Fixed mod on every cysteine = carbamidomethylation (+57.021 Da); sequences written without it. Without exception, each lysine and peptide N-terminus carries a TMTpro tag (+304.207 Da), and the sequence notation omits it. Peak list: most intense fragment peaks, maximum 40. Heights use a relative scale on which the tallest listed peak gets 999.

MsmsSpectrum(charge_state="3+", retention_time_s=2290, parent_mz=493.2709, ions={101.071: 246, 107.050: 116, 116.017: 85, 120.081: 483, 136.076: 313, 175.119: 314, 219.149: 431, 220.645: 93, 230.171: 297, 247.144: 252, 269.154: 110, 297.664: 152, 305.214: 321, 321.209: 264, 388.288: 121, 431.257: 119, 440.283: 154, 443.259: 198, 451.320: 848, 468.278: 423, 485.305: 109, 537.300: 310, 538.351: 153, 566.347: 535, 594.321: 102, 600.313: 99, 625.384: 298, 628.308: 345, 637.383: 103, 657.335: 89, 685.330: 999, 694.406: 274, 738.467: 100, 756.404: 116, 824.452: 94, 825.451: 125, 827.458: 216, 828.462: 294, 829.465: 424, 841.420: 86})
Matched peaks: b3 = 685.330, y1 = 451.320, y2 = 566.347, b1 = 468.278, b2 = 628.308, intact tag = 305.214, imm. Y = 136.076, y4 = 694.406, a1 = 440.283, y3 = 637.383, a2 = 600.313, a3 = 657.335, b5 = 841.420
Interpretation: YCGVGADK, probability 99%
Monoisotopic mass: 1476.7892 Da
Precursor mass error: +1.1 ppm
Matched intensity: 45%
Observed mass: 1476.791 Da

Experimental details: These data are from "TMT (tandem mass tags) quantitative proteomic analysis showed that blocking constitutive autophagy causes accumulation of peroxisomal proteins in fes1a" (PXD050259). Organism(s): Arabidopsis thaliana. Proteins were digested with trypsin. Which instrument and fragmentation? Q Exactive HF and HCD.